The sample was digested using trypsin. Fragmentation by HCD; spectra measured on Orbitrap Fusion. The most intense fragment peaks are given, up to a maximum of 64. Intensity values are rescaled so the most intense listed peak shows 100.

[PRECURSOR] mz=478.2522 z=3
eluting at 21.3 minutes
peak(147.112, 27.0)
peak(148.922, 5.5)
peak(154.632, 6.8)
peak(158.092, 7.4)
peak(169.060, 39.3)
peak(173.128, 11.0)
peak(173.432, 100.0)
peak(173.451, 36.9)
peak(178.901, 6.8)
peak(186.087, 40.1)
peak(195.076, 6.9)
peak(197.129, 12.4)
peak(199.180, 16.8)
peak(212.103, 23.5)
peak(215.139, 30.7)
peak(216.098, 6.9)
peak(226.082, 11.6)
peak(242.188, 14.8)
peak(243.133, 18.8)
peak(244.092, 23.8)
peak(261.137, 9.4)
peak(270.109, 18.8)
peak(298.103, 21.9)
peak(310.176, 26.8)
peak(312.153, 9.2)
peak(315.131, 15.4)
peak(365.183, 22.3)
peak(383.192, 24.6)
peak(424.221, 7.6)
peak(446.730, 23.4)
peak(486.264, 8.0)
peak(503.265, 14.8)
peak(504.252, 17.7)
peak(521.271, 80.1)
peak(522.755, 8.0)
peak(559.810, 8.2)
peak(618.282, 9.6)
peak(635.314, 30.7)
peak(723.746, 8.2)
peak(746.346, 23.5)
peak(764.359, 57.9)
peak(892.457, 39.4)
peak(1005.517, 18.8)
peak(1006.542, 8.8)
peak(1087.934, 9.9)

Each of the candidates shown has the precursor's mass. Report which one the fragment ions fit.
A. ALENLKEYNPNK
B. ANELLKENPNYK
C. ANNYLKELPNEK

B
b and y ions matched: 7 for A, 14 for B and 2 for C.

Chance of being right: 99%
Fragment matches: 147.112 y1; 310.176 y2; 424.221 y3; 521.271 y4; 261.137 y4++; 635.314 y5; 764.359 y6; 892.457 y7; 446.730 y7++; 1005.517 y8; 503.265 y8++; 559.810 y9++; 186.087 b2; 315.131 b3; 504.252 y4-NH3; 618.282 y5-NH3; 746.346 y6-H2O; 169.060 b2-NH3; 298.103 b3-NH3; 158.092 a2; 212.103 internal NP; 215.139 internal EL-CO; 216.098 internal NE-CO; 226.082 internal NE-H2O; 242.188 internal LK; 243.133 internal EL; 244.092 internal NE